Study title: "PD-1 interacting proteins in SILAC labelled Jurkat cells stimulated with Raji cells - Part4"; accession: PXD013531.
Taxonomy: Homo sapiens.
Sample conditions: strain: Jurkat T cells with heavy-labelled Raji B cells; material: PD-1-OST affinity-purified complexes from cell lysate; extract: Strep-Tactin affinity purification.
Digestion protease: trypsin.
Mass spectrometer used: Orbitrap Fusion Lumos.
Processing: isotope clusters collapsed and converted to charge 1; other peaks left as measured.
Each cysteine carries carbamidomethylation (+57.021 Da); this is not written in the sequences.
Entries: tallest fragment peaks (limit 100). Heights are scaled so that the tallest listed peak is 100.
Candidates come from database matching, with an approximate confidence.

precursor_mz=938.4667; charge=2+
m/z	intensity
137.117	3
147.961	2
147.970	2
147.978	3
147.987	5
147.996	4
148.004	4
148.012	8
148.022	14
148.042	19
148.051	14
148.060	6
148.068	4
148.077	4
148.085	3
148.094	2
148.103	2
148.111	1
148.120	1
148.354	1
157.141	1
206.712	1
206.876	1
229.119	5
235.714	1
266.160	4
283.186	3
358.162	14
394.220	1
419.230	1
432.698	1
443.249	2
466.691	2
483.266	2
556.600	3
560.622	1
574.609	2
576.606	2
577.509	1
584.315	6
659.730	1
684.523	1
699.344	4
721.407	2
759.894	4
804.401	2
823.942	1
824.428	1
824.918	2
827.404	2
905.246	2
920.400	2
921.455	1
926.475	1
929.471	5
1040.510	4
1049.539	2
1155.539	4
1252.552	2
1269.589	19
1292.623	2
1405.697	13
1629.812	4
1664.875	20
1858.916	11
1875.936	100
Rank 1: IDEIK(+8)NDNVQDTAEQK(+8)
Assignment confidence: 99%
Monoisotopic mass: 1874.9192 Da
Error: -0.2 ppm
Explained intensity: 56%
Bond coverage: 12 of 15
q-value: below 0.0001
Protein: Tumor necrosis factor receptor superfamily member 6 (FAS, P25445)
Location: 259-274
Observed mass: 1874.919 Da
Assignments:
283.186 → y2+
483.266 → y4+
584.315 → y5+
699.344 → y6+
827.404 → y7+
926.475 → y8+
1040.510 → y9+
1155.539 → y10+
1269.589 → y11+
1405.697 → y12+
759.894 → y13++
229.119 → b2+
358.162 → b3+
721.407 → b6+
1049.539 → b9+
1292.623 → b11+
137.117 → y1-H2O+
266.160 → y2-NH3+
394.220 → y3-H2O+
1252.552 → y11-NH3+
1629.812 → y14-H2O+
929.471 → precursor-H2O++
1875.936 → precursor+